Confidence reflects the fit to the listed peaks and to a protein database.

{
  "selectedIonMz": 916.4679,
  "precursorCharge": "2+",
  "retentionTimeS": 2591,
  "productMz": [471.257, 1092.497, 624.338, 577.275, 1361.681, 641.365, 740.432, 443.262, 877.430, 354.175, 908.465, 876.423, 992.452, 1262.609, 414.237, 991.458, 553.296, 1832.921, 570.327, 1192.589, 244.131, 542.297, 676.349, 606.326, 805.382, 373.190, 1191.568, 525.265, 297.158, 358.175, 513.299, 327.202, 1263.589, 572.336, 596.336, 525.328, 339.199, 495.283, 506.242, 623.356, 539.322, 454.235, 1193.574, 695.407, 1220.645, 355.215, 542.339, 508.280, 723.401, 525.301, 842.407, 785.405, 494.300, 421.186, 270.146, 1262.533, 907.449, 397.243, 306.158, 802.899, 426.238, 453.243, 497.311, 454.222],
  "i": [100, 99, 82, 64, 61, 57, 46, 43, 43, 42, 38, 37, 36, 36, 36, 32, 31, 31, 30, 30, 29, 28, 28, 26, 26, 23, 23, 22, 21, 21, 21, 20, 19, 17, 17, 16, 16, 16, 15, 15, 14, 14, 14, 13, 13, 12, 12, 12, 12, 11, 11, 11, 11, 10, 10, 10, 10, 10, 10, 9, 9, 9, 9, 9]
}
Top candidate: NLSGVVAVTDAEVAEAMR (prob. 0.99)
Molecular formula: C76H130N22O28S
Calculated mass: 1830.9146 Da
Error: +3.6 ppm
Explained intensity: 60%
Bond coverage: 12 of 17
Protein: Threo-3-hydroxyaspartate ammonia-lyase (CCNA_03203, A0A0H3CCI7)
Species: Caulobacter vibrioides
Observed mass: 1830.921 Da
Labelled peaks:
m/z 244.131: internal SGV
m/z 297.158: b3-H2O
m/z 306.158: y2
m/z 327.202: internal GVVA
m/z 354.175: b4-H2O
m/z 443.262: a5
m/z 453.243: b5-H2O
m/z 454.235: b5-NH3
m/z 471.257: b5
m/z 506.242: y4
m/z 553.296: b6-NH3
m/z 570.327: b6
m/z 577.275: y5
m/z 623.356: b7-H2O
m/z 624.338: b7-NH3
m/z 641.365: b7
m/z 676.349: y6
m/z 723.401: b8-NH3
m/z 740.432: b8
m/z 802.899: y16^2
m/z 805.382: y7
m/z 876.423: y8
m/z 907.449: precursor-H2O^2
m/z 991.458: y9
m/z 1092.497: y10
m/z 1191.568: y11
m/z 1262.609: y12
m/z 1361.681: y13

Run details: Material from Caulobacter vibrioides NA1000 was analysed. Peptides were produced with trypsin as the protease. The mass spectrometer was timsTOF Pro.